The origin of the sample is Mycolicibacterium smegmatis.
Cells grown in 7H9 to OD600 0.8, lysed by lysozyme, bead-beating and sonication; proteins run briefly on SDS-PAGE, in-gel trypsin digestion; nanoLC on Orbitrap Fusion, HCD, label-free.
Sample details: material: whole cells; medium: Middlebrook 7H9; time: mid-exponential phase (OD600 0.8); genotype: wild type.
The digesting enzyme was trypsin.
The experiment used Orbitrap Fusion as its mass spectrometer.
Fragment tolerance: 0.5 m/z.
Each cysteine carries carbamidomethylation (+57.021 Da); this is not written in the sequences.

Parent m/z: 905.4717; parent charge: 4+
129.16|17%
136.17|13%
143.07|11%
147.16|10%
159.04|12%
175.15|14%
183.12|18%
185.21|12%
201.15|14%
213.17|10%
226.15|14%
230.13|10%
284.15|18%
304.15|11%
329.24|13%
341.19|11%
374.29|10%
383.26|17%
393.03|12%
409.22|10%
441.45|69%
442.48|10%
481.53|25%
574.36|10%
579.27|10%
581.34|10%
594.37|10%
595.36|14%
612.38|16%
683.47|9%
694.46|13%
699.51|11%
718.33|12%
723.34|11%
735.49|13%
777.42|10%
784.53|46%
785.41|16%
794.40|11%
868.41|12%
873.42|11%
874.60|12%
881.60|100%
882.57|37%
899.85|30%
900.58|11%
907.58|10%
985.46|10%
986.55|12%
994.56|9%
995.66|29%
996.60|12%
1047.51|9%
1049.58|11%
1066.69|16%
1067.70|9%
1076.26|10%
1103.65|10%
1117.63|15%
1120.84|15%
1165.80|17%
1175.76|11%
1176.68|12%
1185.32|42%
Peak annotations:
| m/z | ion |
|---|---|
| 129.16 | y1-H2O |
| 136.17 | immonium Y |
| 147.16 | y1 |
| 284.15 | b3 |
| 374.29 | y4 |
| 383.26 | b4 |
| 393.03 | y8^2 |
| 441.45 | y9^2 |
| 574.36 | y6 |
| 594.37 | b6-H2O |
| 595.36 | b6-NH3 |
| 612.38 | b6 |
| 683.47 | a7 |
| 694.46 | b7-NH3 |
| 784.53 | y8 |
| 785.41 | y8 iso1 |
| 874.60 | b8 |
| 881.60 | y9 |
| 882.57 | y9 iso1 |
| 995.66 | y10 |
| 996.60 | y10 iso1 |
| 1066.69 | y11 |
| 1067.70 | y11 iso1 |
| 1120.84 | b23^2 |
| 1185.32 | b24^2 |
Match: IGLVNDVYDDAEASLAAAHATAAEIAANPPLTVAGVK
Assignment confidence: 90%
Modifications: none
Molecular formula: C159H256N42O54
Calculated monoisotopic mass: 3617.8577 Da
Precursor error: -0.0 ppm
Matched intensity: 54%
Bond coverage: 13 of 36
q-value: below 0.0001
From protein: Delta3,5-delta2,4-dienoyl-CoA isomerase (MSMEG_6353, A0R5Y0)
Position in protein: 186-222
Species: Mycolicibacterium smegmatis
Residues the ladder does not order: I1-L3, N5-D6, V7-Y8, D9-A23, I25-A26, P30-L31, T32-V33, A34-V36